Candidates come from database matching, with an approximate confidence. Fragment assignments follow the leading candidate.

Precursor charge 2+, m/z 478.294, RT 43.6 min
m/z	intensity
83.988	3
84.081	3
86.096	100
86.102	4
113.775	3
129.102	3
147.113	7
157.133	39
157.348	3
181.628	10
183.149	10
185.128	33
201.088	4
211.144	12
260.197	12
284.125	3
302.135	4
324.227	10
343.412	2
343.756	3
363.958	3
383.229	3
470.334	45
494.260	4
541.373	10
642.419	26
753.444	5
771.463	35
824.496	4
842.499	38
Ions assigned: imm. K-NH3 at 84.081, imm. L/I at 86.096, y1-H2O at 129.102, y1 at 147.113, a2 at 157.133, PI-CO internal at 183.149, b2 at 185.128, AE internal at 201.088, PI internal at 211.144, y2 at 260.197, AET-H2O internal at 284.125, AET internal at 302.135, PII internal at 324.227, TAPI internal at 383.229, y4 at 470.334, y5 at 541.373, y6 at 642.419, y7-H2O at 753.444, y7 at 771.463, y8-H2O at 824.496, y8 at 842.499
Hits:
1. IAETAPIIK, 99%
Mods: none | Explained intensity: 92% | Cleavages seen: 7 of 8 | Precursor neutral mass: 954.573 Da | Order not fixed by the main ion series: P6-I7

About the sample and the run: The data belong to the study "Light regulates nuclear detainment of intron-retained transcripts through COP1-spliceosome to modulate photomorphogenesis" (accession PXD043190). The sample was prepared from Arabidopsis thaliana. The study asks how light and the E3 ligase COP1 control intron retention and nuclear detainment of intron-retained transcripts through the spliceosome during Arabidopsis seedling photomorphogenesis. For this proteomics part, tagged dominant cop1-6 suppressor proteins (DCS1–DCS6) were immunoprecipitated from overexpression lines, and co-purified proteins were identified to define the DCS interactomes and their links to the spliceosome. Recorded for this sample: genotype: DCS2 overexpression (YFP tag); treatment: immunoprecipitation bait DCS2 (YFP tag). Proteins were proteolysed with trypsin. Data were collected with HCD fragmentation on Orbitrap Fusion.